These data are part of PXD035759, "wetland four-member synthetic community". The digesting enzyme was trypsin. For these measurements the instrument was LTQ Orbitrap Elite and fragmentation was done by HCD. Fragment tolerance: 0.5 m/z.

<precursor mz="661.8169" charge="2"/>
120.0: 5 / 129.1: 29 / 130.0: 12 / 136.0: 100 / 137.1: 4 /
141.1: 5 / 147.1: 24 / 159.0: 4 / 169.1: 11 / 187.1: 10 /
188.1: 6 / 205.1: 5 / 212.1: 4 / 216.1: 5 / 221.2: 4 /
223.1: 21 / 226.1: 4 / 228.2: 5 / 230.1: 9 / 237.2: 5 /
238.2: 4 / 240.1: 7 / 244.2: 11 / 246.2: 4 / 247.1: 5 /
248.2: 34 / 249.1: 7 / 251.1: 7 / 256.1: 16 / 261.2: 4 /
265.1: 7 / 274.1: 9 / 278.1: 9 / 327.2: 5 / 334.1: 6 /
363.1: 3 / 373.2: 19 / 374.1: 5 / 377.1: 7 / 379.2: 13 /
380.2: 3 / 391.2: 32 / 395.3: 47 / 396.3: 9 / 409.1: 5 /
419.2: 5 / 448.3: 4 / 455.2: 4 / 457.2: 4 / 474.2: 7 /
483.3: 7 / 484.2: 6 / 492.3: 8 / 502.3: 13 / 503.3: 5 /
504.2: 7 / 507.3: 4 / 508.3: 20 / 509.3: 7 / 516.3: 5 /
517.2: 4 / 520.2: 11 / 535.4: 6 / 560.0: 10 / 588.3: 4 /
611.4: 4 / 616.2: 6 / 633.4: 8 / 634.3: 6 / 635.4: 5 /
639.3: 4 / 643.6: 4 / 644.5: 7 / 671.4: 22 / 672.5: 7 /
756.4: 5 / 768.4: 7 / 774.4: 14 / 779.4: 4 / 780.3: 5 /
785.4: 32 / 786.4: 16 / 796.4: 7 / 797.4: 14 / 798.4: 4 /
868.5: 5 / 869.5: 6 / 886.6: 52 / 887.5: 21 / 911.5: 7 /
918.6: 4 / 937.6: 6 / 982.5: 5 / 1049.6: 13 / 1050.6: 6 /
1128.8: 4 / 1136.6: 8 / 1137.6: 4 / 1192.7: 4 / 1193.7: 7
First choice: EGSYTNYLFTK
Conf.: firm, 99%
Formula: C61H87N13O20 | Precursor error: +0.2 ppm | Share of listed intensity explained: 57% | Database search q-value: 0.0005 | Organism: Ruminiclostridium cellulolyticum | Observed mass: 1321.619 Da
Labelled peaks:
  136.0 imm(Y)
  886.6 y7
  395.3 y3
  248.2 y2
  785.4 y6
  129.1 y1-H2O
  147.1 y1
  671.4 y5
  887.5 y7 isotope
  508.3 y4
  256.1 b3-H2O
  786.4 y6 isotope
  797.4 b7-H2O
  1049.6 y8
  169.1 b2-H2O
  520.2 b5-H2O
  187.1 b2
  560.0 y9-H2O²⁺
  396.3 y3 isotope
  230.1 y2-H2O
  274.1 b3
  1136.6 y9
  509.3 y4 isotope
  768.4 y6-NH3
  1193.7 y10
  672.5 y5 isotope
  869.5 y7-NH3
  1050.6 y8 isotope
  419.2 b4-H2O
  868.5 y7-H2O
  120.0 imm(F)
  409.1 a4
  1137.6 y9 isotope
  159.0 a2
  246.2 a3